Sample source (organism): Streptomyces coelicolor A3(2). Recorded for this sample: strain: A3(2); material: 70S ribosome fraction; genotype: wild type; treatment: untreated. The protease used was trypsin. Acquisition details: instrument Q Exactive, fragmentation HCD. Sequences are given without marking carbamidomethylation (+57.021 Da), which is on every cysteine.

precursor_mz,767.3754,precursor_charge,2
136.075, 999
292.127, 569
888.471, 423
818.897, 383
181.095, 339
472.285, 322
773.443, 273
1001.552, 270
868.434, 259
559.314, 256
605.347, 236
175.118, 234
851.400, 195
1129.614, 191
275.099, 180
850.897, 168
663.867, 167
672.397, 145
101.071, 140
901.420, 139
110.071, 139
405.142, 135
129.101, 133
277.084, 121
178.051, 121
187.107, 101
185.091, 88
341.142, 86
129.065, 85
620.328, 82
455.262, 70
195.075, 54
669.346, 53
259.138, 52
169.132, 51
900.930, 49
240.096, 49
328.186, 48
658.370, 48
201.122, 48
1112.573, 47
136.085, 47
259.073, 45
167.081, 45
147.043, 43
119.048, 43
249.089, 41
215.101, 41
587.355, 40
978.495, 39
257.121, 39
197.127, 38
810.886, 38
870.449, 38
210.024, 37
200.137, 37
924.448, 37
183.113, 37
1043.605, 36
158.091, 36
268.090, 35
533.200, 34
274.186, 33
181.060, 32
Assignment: M[+15.9949]EQQLDTLSPVTR
Confidence in the match: 99%
Chemical formula: C63H108N18O24S
Monoisotopic mass: 1532.7505 Da
Error: -9.3 ppm
Intensity explained: 37%
Observed mass: 1532.736 Da
Residues the ladder does not order: M1-E2, P10-T12
Assigned peaks: y1 = 175.118 | y4 = 472.285 | y5 = 559.314 | y6 = 672.397 | y7 = 773.443 | y8 = 888.471 | y9 = 1001.552 | y10 = 1129.614 | b2 = 277.084 | b3 = 405.142 | b4 = 533.200 | y1-NH3 = 158.091 | y2-NH3 = 259.138 | y4-NH3 = 455.262 | y6-NH3²⁺ = 328.186 | y8-H2O = 870.449 | y10-NH3 = 1112.573 | y11-H2O²⁺ = 620.328 | b2-H2O = 259.073 | b3-CH4SO = 341.142 | a2 = 249.089 | immonium Q = 101.071